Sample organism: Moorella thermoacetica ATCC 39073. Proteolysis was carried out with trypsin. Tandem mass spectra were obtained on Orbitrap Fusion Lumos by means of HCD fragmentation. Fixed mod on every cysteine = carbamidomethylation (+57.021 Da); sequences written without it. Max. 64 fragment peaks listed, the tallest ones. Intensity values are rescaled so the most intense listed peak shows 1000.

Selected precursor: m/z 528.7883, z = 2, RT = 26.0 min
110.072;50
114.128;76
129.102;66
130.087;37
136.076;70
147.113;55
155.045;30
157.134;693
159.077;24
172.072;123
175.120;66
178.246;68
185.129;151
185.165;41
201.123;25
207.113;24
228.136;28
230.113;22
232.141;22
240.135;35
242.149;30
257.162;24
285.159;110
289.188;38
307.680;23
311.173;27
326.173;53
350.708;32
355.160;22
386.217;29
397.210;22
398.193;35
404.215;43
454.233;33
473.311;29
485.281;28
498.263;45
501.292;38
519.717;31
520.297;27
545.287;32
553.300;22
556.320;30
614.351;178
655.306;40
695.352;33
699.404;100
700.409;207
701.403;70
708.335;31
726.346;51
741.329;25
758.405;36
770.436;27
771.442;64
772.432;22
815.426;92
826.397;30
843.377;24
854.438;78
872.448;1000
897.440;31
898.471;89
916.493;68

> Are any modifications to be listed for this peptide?
No, nothing to report.

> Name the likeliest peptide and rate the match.
AIGGGSPIDAAK
Confidence: confident, 99%

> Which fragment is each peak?
129.10 y1-18, 130.09 y1-17, 147.11 y1, 157.13 a2, 172.07 int(GGG), 185.13 b2, 201.12 y2-17, 228.14 int(IGG), 242.15 b3, 285.16 int(IGGG), 289.19 y3, 307.68 y6^2, 326.17 int(PID), 397.21 int(PIDA), 404.22 y4, 614.35 y6, 758.41 y8, 815.43 y9, 854.44 y10-18, 872.45 y10

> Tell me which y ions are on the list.
y1, y3, y4, y6, y8, y9 and y10.